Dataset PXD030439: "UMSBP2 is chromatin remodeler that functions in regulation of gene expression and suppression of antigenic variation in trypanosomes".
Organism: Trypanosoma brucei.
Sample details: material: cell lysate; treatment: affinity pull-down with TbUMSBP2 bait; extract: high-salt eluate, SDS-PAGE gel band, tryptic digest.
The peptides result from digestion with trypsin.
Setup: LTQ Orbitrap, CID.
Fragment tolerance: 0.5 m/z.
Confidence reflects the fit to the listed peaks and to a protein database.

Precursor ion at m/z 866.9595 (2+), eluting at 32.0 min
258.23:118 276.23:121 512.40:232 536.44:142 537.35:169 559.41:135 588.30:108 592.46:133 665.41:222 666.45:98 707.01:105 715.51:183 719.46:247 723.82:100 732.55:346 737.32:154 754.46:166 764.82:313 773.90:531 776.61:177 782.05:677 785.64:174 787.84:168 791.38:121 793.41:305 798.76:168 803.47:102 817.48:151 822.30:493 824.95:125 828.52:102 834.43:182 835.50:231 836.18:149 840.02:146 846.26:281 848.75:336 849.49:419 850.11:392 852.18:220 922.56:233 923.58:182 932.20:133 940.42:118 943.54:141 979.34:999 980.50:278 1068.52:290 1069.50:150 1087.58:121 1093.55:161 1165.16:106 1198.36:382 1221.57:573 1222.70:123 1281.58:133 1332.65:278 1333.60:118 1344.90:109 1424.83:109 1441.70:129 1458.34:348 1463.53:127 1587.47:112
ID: VAVNQNKWQEFIEK, probability 0.99
Modified residues: none; Molecular formula: C79H121N21O23; Precursor mass error: +5.8 ppm; Matched intensity: 42%; Backbone bonds with an ion: 9 of 13; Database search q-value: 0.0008; Source protein: Nucleoside hydrolase, putative (Tb07.26A24.720, Q57X73); Measured neutral mass: 1731.904 Da; Residues whose order the peaks leave open: N4-Q5, N6-K7, F11-I12, E13-K14
Matched peaks: y2 276.23, b5 512.40, y4 536.44, y5 665.41, y5 isotope 666.45, y11++ 732.55, b7-NH3 737.32, b7 754.46, y12++ 782.05, y6 793.41, y13++ 817.48, b8-H2O 922.56, b8 940.42, y7 979.34, y7 isotope 980.50, b9 1068.52, b9 isotope 1069.50, y9 1221.57, y9 isotope 1222.70, y10-NH3 1332.65, y10-NH3 isotope 1333.60, y11 1463.53